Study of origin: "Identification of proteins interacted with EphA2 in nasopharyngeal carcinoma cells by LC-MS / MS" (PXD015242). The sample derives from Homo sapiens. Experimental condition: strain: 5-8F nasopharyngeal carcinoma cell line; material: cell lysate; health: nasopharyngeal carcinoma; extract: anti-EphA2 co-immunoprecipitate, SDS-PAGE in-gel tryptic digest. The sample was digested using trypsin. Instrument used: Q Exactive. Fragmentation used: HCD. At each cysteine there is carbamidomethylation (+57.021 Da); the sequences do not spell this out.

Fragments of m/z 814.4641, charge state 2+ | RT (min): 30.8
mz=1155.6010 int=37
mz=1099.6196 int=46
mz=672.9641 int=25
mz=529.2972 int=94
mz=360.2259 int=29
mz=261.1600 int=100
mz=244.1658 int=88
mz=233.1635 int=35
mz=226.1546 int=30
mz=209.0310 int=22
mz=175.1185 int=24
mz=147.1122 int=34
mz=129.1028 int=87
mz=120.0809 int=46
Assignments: 147.1122 y1+, 244.1658 y2+, 529.2972 y5+, 1155.6010 y10+, 261.1600 b2+, 360.2259 b3+, 1099.6196 b9+, 129.1028 y1-H2O+, 226.1546 y2-H2O+, 233.1635 a2+, 120.0809 imm(F)
Peptide call: IFVLNQLRDPTSPK
Confidence: 90%
Not ruled out: none
PTMs: none | Calculated monoisotopic mass: 1626.9093 Da | Precursor mass error: +2.6 ppm | Explained intensity: 90% | Cleavages seen: 6 of 13 | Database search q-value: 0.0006 | Source protein: eIF-2-alpha kinase GCN2 (EIF2AK4, Q9P2K8) | Location: 948-961 | Precursor neutral mass: 1626.914 Da